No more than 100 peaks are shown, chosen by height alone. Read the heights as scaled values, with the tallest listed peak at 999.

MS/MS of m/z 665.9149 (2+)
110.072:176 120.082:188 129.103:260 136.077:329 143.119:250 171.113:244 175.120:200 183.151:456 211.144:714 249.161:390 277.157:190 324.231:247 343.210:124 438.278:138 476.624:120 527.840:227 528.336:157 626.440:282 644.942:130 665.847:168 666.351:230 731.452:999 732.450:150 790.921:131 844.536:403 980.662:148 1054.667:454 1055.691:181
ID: LYPLLPLQVFK
Probability: 90%
PTMs: none
Theoretical neutral mass: 1329.8060 Da
Mass error: +6.9 ppm
Matched intensity: 67%
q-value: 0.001
Marked peaks:
ion	m/z
y6	731.45
internal-PL	211.14
internal-PL-28	183.15
y9	1054.67
y7	844.54
a2	249.16
immonium Y	136.08
y1-18	129.10
internal-PLL	324.23
y9^2	527.84
b2	277.16
immonium F	120.08
y6 isotope	732.45
internal-PLQV	438.28

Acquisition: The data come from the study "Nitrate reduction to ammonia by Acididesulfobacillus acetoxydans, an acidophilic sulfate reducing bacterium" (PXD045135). Sample origin: Acididesulfobacillus acetoxydans. Proteins were proteolysed with trypsin. Acquisition: HCD on Orbitrap Exploris 480.